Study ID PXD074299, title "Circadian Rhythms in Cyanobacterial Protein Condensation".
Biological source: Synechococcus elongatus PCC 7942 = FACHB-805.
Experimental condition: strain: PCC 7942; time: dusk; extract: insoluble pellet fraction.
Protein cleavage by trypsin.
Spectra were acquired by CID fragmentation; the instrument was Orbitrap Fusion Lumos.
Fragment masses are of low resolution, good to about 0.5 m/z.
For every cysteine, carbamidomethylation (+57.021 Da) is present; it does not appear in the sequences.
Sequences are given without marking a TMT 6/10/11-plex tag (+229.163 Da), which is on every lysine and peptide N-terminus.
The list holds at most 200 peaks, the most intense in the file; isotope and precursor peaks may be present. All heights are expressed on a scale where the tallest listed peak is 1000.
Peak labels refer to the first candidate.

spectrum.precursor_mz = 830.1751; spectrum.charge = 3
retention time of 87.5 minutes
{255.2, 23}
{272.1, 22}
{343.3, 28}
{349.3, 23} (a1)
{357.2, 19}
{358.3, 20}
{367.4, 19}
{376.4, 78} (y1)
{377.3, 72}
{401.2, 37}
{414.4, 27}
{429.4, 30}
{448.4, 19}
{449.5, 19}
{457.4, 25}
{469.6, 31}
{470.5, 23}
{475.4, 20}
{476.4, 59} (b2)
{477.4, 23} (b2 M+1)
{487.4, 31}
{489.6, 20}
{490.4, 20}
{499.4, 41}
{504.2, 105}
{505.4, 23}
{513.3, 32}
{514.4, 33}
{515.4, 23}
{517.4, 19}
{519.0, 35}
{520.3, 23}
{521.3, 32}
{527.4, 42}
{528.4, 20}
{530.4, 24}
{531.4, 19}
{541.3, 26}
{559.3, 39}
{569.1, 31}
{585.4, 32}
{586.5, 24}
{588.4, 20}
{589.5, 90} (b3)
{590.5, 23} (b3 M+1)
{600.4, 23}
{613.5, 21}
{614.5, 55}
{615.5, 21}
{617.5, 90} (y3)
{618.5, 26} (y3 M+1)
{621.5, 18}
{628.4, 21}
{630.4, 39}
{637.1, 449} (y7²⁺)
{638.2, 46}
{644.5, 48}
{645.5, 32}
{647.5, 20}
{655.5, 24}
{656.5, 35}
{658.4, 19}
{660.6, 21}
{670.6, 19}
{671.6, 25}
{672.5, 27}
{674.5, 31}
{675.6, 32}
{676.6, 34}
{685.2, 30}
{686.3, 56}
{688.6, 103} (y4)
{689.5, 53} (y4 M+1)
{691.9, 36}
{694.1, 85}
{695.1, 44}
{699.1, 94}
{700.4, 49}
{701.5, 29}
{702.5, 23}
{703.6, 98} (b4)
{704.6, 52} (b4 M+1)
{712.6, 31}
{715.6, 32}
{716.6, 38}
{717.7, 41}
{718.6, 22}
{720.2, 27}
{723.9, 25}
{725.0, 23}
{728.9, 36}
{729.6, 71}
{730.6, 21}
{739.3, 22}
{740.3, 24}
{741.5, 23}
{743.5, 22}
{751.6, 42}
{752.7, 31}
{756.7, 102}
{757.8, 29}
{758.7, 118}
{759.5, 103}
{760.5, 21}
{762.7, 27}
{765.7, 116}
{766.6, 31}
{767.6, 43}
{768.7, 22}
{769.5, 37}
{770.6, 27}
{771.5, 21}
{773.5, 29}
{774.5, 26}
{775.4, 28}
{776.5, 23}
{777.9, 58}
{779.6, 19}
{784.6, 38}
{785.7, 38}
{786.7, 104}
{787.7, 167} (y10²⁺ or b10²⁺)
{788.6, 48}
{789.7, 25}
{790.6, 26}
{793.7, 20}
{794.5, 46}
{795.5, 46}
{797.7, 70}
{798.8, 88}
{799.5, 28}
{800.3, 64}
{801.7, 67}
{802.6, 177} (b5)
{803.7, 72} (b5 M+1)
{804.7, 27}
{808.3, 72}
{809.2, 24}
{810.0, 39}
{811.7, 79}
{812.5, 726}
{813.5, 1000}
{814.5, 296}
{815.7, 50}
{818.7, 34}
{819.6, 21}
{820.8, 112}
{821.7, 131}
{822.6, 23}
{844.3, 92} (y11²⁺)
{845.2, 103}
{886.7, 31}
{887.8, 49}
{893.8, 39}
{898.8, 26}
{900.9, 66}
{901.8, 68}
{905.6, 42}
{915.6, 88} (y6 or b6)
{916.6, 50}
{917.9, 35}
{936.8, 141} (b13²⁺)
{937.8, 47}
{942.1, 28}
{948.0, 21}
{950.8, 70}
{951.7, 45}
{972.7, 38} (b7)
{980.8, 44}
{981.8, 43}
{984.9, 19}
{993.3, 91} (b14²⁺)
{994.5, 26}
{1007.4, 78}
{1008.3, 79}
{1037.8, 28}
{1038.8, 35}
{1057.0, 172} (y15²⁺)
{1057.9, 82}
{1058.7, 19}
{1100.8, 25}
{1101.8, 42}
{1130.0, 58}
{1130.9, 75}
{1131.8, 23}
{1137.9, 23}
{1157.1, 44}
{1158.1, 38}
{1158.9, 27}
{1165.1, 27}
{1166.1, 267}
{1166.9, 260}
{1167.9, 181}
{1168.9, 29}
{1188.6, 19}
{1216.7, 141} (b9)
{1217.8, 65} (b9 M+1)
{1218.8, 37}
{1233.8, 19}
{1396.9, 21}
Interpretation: FVLNVLGEDKNLAIQK
Confidence: 99%
Modified residues: only the fixed ones
Molecular formula: C106[13C]12H197N24[15N]3O30
Calculated monoisotopic mass: 2487.5033 Da
Bond coverage: 11 of 15
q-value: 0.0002
Precursor neutral mass: 2487.503 Da